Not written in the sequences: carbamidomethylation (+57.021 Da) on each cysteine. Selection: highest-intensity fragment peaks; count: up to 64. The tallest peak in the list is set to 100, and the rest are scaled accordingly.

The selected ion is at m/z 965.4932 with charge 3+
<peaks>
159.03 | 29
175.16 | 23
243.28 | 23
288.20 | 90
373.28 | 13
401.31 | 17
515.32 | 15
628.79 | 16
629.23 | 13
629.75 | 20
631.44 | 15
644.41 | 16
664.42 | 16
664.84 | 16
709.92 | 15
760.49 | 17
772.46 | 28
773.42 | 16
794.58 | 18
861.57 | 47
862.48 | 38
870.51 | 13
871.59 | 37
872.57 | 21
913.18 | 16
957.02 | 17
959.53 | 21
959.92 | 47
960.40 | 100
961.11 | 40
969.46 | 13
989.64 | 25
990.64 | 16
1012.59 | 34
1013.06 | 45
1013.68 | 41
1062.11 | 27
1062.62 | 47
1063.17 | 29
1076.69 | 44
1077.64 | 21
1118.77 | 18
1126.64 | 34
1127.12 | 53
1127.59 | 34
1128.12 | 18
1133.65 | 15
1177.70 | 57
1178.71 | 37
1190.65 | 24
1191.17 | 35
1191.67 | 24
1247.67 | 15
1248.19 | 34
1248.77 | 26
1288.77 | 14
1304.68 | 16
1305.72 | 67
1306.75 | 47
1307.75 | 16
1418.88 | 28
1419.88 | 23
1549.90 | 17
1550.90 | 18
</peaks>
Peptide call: SAELNKEVSTNTAMIQTSKTEITELR
Reliability: 99%
Runners-up: none
Formula: C120H208N34O46S; Monoisotopic mass: 2893.4703 Da; Bond coverage: 17 of 25; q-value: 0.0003
Matched peaks:
<peaks>
159.03 | 29 b2
175.16 | 23 y1
243.28 | 23 none
288.20 | 90 b3 or y2
373.28 | 13 a4
401.31 | 17 b4
515.32 | 15 b5
628.79 | 16 none
629.23 | 13 none
629.75 | 20 none
631.44 | 15 y5
644.41 | 16 none
664.42 | 16 b13-18(2+)
664.84 | 16 none
709.92 | 15 y12(2+)
760.49 | 17 y6
772.46 | 28 b7
773.42 | 16 b7 M+1
794.58 | 18 none
861.57 | 47 y7
862.48 | 38 none
870.51 | 13 none
871.59 | 37 b8
872.57 | 21 b8 M+1
913.18 | 16 y24(3+)
957.02 | 17 none
959.53 | 21 none
959.92 | 47 p-18(3+)
960.40 | 100 none
961.11 | 40 none
969.46 | 13 y17(2+)
989.64 | 25 y8
990.64 | 16 y8 M+1
1012.59 | 34 y18(2+)
1013.06 | 45 none
1013.68 | 41 none
1062.11 | 27 y19(2+)
1062.62 | 47 none
1063.17 | 29 none
1076.69 | 44 y9
1077.64 | 21 y9 M+1
1118.77 | 18 none
1126.64 | 34 y20(2+)
1127.12 | 53 none
1127.59 | 34 none
1128.12 | 18 none
1133.65 | 15 none
1177.70 | 57 y10
1178.71 | 37 y10 M+1
1190.65 | 24 y21(2+)
1191.17 | 35 none
1191.67 | 24 none
1247.67 | 15 y22(2+)
1248.19 | 34 none
1248.77 | 26 none
1288.77 | 14 y11-17
1304.68 | 16 none
1305.72 | 67 y11
1306.75 | 47 y11 M+1
1307.75 | 16 none
1418.88 | 28 y12
1419.88 | 23 y12 M+1
1549.90 | 17 y13
1550.90 | 18 y13 M+1
</peaks>

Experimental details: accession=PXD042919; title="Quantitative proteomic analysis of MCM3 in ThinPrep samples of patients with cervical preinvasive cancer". Sample species: Homo sapiens. Experimental condition: material: cervical cytology cells (ThinPrep liquid-based sample); method: Orbitrap Fusion, DDA. Proteolysis was carried out with trypsin. Expect fragment mass errors of up to 0.5 m/z.